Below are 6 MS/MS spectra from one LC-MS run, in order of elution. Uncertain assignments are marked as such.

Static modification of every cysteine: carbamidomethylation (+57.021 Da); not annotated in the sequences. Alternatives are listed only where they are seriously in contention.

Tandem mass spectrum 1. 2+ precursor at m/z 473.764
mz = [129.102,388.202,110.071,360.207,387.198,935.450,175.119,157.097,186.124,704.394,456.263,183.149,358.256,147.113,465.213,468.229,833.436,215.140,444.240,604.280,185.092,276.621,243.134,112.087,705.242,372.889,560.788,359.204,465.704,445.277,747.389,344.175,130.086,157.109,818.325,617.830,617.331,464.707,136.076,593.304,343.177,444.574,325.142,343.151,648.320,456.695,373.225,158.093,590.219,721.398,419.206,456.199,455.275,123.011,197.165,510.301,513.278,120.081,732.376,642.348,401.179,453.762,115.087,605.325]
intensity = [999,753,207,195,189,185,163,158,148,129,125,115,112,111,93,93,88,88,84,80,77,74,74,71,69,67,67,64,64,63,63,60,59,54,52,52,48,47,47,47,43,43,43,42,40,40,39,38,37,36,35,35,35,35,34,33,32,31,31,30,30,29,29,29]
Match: IEVNESKK (75%); else another sequence or form (25%)
What each peak is:
mz,ion
129.102,y1-H2O
130.086,y1-NH3
147.113,y1
215.140,a2
243.134,b2
605.325,y5
704.394,y6
833.436,y7

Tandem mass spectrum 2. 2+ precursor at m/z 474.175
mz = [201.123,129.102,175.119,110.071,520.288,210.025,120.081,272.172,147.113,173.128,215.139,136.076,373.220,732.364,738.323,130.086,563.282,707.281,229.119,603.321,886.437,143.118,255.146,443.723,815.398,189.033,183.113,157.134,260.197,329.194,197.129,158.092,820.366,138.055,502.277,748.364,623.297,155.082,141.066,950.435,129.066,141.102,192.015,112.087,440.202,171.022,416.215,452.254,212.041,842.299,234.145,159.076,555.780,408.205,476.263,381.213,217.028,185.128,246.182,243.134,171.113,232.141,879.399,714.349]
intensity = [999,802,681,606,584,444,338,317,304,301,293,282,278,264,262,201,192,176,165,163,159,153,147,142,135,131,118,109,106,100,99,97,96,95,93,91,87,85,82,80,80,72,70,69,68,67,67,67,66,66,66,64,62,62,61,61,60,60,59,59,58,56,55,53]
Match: unknown

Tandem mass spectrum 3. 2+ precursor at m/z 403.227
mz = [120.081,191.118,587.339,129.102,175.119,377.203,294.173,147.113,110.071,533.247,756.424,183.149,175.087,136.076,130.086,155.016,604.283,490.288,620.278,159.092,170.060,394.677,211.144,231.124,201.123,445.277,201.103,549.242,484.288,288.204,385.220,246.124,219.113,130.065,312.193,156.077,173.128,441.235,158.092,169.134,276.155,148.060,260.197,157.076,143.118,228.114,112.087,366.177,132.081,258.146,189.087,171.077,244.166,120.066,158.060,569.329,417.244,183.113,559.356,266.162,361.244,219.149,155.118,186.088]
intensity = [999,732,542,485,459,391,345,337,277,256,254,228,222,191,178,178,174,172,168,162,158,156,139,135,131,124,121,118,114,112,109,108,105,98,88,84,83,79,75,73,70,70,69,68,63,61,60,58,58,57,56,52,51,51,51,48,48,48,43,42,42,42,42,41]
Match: AFPITEK (80%); else another sequence or form (20%)
What each peak is:
mz,ion
120.081,imm F
129.102,y1-H2O
130.086,y1-NH3
147.113,y1
191.118,a2
201.103,b2-H2O
219.113,b2
258.146,y2-H2O
276.155,y2
294.173,y5 2+
312.193,PIT internal
377.203,y3
441.235,PITE internal
490.288,y4
569.329,y5-H2O
587.339,y5

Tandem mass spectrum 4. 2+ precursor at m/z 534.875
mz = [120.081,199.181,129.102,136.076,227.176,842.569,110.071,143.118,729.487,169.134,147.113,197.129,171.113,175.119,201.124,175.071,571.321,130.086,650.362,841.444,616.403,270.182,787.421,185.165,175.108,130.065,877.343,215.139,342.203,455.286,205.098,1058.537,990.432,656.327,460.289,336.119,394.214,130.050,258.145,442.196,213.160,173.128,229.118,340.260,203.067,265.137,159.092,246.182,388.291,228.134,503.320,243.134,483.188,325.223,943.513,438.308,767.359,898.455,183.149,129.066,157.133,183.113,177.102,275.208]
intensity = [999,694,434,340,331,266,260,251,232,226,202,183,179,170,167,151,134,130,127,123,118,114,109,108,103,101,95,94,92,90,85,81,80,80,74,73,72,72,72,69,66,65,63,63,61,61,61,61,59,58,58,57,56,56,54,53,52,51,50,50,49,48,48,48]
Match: LLILIDLKK (98%)
What each peak is:
mz,ion
129.102,y1-H2O
130.086,y1-NH3
147.113,y1
199.181,a2
227.176,b2
275.208,y2
340.260,b3
342.203,LID internal
388.291,y3
455.286,ILID internal
503.320,y4
616.403,y5
729.487,y6
842.569,y7

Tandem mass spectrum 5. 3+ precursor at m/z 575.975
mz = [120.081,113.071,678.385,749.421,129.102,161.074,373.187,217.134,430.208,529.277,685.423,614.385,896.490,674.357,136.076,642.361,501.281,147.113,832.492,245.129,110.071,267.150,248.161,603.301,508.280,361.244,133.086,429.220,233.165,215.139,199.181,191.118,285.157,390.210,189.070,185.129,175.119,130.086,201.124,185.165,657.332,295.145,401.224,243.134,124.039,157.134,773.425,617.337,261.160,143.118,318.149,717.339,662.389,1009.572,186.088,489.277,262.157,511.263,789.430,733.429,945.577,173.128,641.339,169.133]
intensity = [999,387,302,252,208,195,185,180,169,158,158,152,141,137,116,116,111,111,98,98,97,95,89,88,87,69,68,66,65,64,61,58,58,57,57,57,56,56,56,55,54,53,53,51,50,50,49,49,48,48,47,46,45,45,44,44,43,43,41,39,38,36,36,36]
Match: GMPFQGVLFAGLM[+15.9949]LTK (99%)
What each peak is:
mz,ion
120.081,imm F
129.102,y1-H2O
130.086,y1-NH3
147.113,y1
161.074,a2
189.070,b2
248.161,y2
285.157,QGV internal
318.149,GLM[+15.9949] internal
361.244,y3
373.187,PFQ internal
430.208,PFQG internal
508.280,y4
529.277,PFQGV internal
614.385,y6-CH4SO
642.361,PFQGVL internal
678.385,y6
685.423,y7-CH4SO
717.339,b7
749.421,y7
832.492,y8-CH4SO
896.490,y8
945.577,y9-CH4SO
1009.572,y9

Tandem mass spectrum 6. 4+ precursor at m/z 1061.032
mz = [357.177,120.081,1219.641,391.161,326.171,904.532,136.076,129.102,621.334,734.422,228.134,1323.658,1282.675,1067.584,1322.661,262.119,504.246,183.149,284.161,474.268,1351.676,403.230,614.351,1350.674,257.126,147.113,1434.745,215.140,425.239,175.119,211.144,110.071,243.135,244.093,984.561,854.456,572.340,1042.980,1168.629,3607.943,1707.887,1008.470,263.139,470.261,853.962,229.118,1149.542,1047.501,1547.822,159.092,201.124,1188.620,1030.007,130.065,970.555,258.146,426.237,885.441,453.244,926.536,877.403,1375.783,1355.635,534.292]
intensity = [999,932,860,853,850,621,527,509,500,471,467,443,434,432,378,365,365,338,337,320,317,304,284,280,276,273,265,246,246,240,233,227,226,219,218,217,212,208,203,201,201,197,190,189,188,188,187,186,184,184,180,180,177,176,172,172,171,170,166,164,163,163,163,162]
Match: FNELPEVGDKPLIADMSSDFLSEPIDVSQYGIIFAGAQK (90%)
What each peak is:
mz,ion
120.081,imm F
129.102,y1-H2O
136.076,imm Y
147.113,y1
257.126,GAQ internal
258.146,y2-NH3
262.119,b2
326.171,PEV internal
357.177,NEL internal
391.161,b3
403.230,y4
425.239,PIDV internal
474.268,y5
504.246,b4
534.292,y10 2+
621.334,y6
734.422,y7
853.962,y16 2+
854.456,y16 2+ M+1
885.441,b16 2+
904.532,y9
1067.584,y10
1282.675,y12
1322.661,b12-NH3
1323.658,b12-NH3 M+1
1434.745,b13-H2O

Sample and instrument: For digestion, trypsin was used. Acquired on Orbitrap Exploris 480 with HCD.